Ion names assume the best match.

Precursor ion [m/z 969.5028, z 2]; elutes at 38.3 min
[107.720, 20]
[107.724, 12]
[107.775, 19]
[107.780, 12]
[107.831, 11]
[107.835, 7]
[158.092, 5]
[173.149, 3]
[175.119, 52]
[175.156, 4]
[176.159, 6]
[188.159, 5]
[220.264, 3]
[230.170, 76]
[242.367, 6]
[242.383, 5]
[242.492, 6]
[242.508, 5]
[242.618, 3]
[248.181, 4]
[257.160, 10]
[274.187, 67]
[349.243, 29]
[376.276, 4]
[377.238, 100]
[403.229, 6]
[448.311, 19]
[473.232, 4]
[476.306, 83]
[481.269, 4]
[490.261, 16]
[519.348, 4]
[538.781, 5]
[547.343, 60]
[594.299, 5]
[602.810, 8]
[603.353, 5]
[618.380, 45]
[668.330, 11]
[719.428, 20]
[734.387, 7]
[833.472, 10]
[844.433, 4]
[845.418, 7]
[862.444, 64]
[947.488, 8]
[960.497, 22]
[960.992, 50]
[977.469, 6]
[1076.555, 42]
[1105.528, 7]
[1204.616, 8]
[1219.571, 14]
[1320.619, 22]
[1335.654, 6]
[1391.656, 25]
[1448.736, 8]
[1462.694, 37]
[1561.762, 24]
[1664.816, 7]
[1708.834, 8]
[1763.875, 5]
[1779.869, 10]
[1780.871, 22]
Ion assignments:
| m/z | ion |
|---|---|
| 175.119 | y1 +R |
| 274.187 | y2 +V |
| 403.229 | y3 +E |
| 490.261 | y4 +S |
| 734.387 | y6 +ML |
| 862.444 | y7 +Q |
| 977.469 | y8 +D |
| 1105.528 | y9 +Q |
| 1219.571 | y10 +N |
| 1320.619 | y11 +T |
| 1391.656 | y12 +A |
| 1462.694 | y13 +A |
| 1561.762 | y14 +V |
| 377.238 | b1 +[TMT6plex]-F |
| 476.306 | b2 +V |
| 547.343 | b3 +A |
| 618.380 | b4 +A |
| 719.428 | b5 +T |
| 833.472 | b6 +N |
| 1076.555 | b8 +QD |
| 1204.616 | b9 +Q |
| 1335.654 | b10 +M |
| 1448.736 | b11 +L |
| 1664.816 | b13 +SE |
| 1763.875 | b14 +V |
| 158.092 | y1-NH3 |
| 257.160 | y2-NH3 |
| 473.232 | y4-NH3 |
| 844.433 | y7-H2O |
| 845.418 | y7-NH3 |
| 349.243 | a1 |
| 448.311 | a2 |
| 519.348 | a3 |
| 960.497 | p-H2O++ |
| 960.992 | p-NH3++ |
| 230.170 | intact tag |
Top candidate: [TMT6plex]-FVAATNQDQMLSEVR [99%]
Mods: a TMT 6/10/11-plex tag on the N-terminus; Molecular formula: C80[13C]4H137N22[15N]O27S; Calculated mass: 1936.9880 Da; Error: +1.6 ppm; Intensity explained: 81%; Bonds covered: 14 of 14; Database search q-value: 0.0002; Measured neutral mass: 1936.991 Da

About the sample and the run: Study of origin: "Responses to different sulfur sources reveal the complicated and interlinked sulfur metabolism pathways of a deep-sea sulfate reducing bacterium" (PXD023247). This one is from Oceanidesulfovibrio marinus. Sample details: run type: fraction series; strain: CS1; material: cells. Digestion of the proteins employed trypsin. MS2 spectra: HCD, acquired on Q Exactive Plus.